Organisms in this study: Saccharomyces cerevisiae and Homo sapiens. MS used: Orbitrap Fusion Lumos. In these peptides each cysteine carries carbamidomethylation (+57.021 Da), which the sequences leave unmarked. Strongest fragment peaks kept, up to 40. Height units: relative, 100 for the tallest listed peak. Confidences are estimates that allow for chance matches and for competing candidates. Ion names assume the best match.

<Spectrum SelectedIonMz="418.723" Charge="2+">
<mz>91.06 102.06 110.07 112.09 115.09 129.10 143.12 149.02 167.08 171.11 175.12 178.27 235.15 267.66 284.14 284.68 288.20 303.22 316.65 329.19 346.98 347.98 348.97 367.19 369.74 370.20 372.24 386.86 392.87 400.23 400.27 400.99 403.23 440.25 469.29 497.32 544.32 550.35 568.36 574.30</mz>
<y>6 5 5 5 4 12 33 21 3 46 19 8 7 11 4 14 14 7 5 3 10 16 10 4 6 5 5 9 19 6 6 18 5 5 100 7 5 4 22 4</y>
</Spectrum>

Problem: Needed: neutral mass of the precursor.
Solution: 835.431 Da, obtained as 2 × (m/z − 1.00728).

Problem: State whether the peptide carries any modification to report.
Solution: Reportable modification: yes; phosphorylation on S5.

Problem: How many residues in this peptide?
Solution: Residues: 7.

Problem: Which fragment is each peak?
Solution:
- y1, 175.12
- y2, 303.22
- y4^2+, 284.14
- b2, 171.11
- y3-H3PO4, 372.24
- y4-H3PO4, 469.29
- y4-H3PO4^2+, 235.15
- y5-H3PO4, 568.36
- y5-H3PO4^2+, 284.68
- a2, 143.12
- precursor-H3PO4^2+, 369.74
- Imm-R-NH3, 112.09

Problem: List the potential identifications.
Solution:
1) AVVPS[Phospho]KR (0.99)

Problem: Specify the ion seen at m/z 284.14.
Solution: At m/z 284.14 the ion is y4^2+, which denotes the last 4 residues (PSKR), charge 2+.

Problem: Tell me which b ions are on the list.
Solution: b2.

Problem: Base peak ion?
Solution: The ion observed at m/z 469.29 is y4-H3PO4. It represents the last 4 residues (PSKR), charge 1+ after loss of phosphoric acid.